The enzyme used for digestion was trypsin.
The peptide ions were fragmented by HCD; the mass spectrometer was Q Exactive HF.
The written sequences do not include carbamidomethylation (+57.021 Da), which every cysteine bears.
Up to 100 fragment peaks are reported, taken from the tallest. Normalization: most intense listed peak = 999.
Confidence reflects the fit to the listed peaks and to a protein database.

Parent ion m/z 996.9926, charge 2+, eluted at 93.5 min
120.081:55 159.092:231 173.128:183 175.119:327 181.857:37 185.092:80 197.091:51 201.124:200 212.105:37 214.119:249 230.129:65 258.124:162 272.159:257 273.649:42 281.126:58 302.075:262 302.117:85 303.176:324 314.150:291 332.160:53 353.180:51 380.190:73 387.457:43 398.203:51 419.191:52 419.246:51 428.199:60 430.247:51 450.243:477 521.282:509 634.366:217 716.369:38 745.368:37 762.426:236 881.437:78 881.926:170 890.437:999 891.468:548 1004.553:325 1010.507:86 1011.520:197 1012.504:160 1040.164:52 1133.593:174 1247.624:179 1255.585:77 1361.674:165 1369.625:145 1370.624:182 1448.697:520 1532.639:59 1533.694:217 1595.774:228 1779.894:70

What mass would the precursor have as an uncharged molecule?
With 1.00728 as the proton mass, (m/z − 1.00728) × 2 = 1991.971 Da.

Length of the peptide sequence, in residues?
A total of 17 residues.

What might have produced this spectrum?
VNPSFSNNEIEQLAFQR
Confidence in the match: confident, 99%

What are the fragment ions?
m/z 890.44: y15²⁺
m/z 891.47: y7
m/z 1448.70: y12
m/z 521.28: y4
m/z 450.24: y3
m/z 175.12: y1
m/z 1004.55: y8
m/z 303.18: y2
m/z 314.15: int(PSF-H2O)
m/z 214.12: b2
m/z 762.43: y6
m/z 1595.77: y13
m/z 634.37: y5
m/z 1247.62: y10
m/z 1133.59: y9
m/z 881.93: y15-NH3²⁺
m/z 1361.67: y11
m/z 185.09: int(PS)
m/z 881.44: y15-H2O²⁺
m/z 380.19: b4-H2O
m/z 120.08: immonium F
m/z 332.16: int(PSF)
m/z 419.19: int(PSFS)
m/z 197.09: b2-NH3
m/z 398.20: b4
m/z 212.11: int(NP)

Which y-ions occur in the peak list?
y1, y2, y3, y4, y5, y6, y7, y8, y9, y10, y11, y12, y13 and y15.

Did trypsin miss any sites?
No missed sites.

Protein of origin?
NADPH-dependent 7-cyano-7-deazaguanine reductase (queF, A0A3S6QVR3, Liquorilactobacillus hordei), residues 143 to 159.